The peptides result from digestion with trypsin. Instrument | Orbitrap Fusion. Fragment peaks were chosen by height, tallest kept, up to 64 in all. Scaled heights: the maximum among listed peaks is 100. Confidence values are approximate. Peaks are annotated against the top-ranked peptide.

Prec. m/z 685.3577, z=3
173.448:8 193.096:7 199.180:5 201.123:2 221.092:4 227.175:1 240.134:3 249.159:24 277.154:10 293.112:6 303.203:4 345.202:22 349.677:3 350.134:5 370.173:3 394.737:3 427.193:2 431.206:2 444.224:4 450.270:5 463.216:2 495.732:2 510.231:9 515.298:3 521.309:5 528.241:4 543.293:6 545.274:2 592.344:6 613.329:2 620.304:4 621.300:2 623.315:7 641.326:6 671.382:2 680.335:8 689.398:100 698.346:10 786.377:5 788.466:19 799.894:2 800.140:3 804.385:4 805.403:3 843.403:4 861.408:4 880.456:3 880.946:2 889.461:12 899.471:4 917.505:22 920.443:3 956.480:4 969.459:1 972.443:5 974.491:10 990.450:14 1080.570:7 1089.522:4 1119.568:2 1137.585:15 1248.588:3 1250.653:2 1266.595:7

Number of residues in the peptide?
Peptide length = 21 residues.

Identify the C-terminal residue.
Residue: lysine (K).

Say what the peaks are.
303.203: y3; 450.270: y4; 521.309: y5; 592.344: y6; 689.398: y7; 345.202: y7^2; 788.466: y8; 394.737: y8^2; 917.505: y9; 1080.570: y10; 1137.585: y11; 889.461: y19^2; 277.154: b2; 804.385: b9; 974.491: b11; 1266.595: b13; 880.456: y19-H2O^2; 880.946: y19-NH3^2; 786.377: b9-H2O; 899.471: b10-H2O; 956.480: b11-H2O; 1248.588: b13-H2O; 249.159: a2; 193.096: internal GY-CO; 221.092: internal GY; 240.134: internal PAA; 293.112: internal YE; 350.134: internal GYE; 370.173: internal PSGGA; 427.193: internal PSGGAG; 444.224: internal PAAFG; 463.216: internal LGYE; 543.293: internal PAAFGV

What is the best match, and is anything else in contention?
YLPSGGAGTLGYEVPAAFGVK (confidence 0.99)

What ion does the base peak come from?
At m/z 689.398: y7, corresponding to the last 7 residues (PAAFGVK), charge 1+.